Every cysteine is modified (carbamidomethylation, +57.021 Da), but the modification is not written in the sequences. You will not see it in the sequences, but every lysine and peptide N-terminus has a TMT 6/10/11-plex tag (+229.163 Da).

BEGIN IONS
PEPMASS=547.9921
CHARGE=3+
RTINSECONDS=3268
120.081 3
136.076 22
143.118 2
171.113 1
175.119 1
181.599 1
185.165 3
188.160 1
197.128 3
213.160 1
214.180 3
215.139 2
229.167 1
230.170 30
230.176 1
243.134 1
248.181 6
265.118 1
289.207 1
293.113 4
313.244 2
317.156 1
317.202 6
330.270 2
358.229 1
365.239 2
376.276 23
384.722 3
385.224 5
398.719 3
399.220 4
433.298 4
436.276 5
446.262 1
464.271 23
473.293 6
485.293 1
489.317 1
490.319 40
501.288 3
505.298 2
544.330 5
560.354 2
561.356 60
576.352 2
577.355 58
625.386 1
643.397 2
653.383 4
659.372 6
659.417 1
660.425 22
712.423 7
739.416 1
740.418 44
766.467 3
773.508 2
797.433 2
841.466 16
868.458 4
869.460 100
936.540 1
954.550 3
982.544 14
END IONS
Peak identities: 376.276 = y1, 490.319 = y2, 561.356 = y3, 660.425 = y4, 773.508 = y5, 317.202 = b1, 464.271 = b2, 577.355 = b3, 740.418 = b4, 869.460 = b5, 982.544 = b6, 473.293 = y2-NH3, 544.330 = y3-NH3, 643.397 = y4-NH3, 446.262 = b2-H2O, 289.207 = a1, 436.276 = a2, 712.423 = a4, 841.466 = a5, 954.550 = a6, 143.118 = internal VA-CO, 171.113 = internal VA, 185.165 = internal IV-CO, 213.160 = internal IV, 215.139 = internal EI-CO, 243.134 = internal EI, 265.118 = internal YE-CO, 293.113 = internal YE, 120.081 = immonium F, 136.076 = immonium Y, 230.170 = cleaved tag
Suggested sequence: SFLYEIVANK
Confidence: very high
Competing matches: none close
Modifications: only the fixed ones
Theoretical neutral mass: 1640.9543 Da
Bonds covered: 9 of 9
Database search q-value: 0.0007
Protein's organism: Rattus norvegicus

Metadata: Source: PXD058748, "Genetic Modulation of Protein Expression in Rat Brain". Sampled organism(s): Rattus norvegicus. Conditions of this sample: material: whole brain. Protein digestion was performed with trypsin. The measurements used Orbitrap Fusion as the mass spectrometer and HCD for fragmentation.